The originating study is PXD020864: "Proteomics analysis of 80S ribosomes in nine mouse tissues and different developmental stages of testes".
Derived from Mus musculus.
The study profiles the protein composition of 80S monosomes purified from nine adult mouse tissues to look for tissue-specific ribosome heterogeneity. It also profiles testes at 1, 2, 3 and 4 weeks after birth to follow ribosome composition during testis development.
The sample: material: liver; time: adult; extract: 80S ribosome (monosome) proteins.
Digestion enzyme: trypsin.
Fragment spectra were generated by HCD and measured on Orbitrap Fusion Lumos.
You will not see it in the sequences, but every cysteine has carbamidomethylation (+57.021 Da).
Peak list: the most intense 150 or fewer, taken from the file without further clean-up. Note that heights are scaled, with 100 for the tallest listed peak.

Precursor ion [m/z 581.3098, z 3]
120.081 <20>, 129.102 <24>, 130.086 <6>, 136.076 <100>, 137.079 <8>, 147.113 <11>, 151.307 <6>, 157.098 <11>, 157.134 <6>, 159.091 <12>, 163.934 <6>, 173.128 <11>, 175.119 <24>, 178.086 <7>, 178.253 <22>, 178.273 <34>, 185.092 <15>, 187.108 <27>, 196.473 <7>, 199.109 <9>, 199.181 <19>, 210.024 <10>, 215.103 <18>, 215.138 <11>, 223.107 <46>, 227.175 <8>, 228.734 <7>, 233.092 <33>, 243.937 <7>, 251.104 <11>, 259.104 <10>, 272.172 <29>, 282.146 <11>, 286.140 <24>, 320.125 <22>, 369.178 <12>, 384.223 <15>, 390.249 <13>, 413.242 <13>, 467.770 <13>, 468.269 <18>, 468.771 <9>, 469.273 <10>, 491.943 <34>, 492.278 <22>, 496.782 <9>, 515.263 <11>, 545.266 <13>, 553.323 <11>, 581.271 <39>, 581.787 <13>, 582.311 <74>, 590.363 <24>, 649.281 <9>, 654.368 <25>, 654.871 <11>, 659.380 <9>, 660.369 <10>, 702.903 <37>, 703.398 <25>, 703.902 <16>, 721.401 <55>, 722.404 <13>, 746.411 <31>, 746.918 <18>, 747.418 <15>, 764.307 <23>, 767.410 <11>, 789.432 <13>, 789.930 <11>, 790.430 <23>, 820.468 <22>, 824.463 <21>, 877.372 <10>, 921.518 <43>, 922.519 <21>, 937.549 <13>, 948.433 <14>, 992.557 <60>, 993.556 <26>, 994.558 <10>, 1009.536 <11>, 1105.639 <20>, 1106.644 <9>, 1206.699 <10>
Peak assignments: y1 175.12, y3 390.25, y5 590.36, y6 721.40, y7 820.47, y8 921.52, y9 992.56, y9^2+ 496.78, y10 1105.64, y10^2+ 553.32, y11 1206.70, y12^2+ 654.37, y13^2+ 702.90, y14^2+ 746.41, b2 251.10, b2-H2O 233.09, b3-H2O 320.13, a2 223.11, internal SP-CO 157.10, internal SP 185.09, internal PT 199.11, internal TI 215.14, internal SPT 286.14, internal PTTI 413.24, immonium Y 136.08, immonium Y iso1 137.08, y12^2+ iso1 654.87, y13^2+ iso1 703.40, y13^2+ iso2 703.90, y6 iso1 722.40, y14^2+ iso1 746.92, y14^2+ iso2 747.42, y8 iso1 922.52, y9 iso1 993.56, y9 iso2 994.56, y10 iso1 1106.64
Sequence: YSSPTTIATVMSLSKR
ID confidence: near certain, 99%
Modified residues: none | Theoretical neutral mass: 1740.9080 Da | Explained intensity: 52% | Backbone bonds with an ion: 12 of 15 | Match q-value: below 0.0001 | Protein match: Peroxisomal bifunctional enzyme (Ehhadh, Q9DBM2) | Protein positions: 445-460 | Organism: Mus musculus | Measured neutral mass: 1740.908 Da | Stretches of unproven order: Y1-S2, S12-L13, S14-K15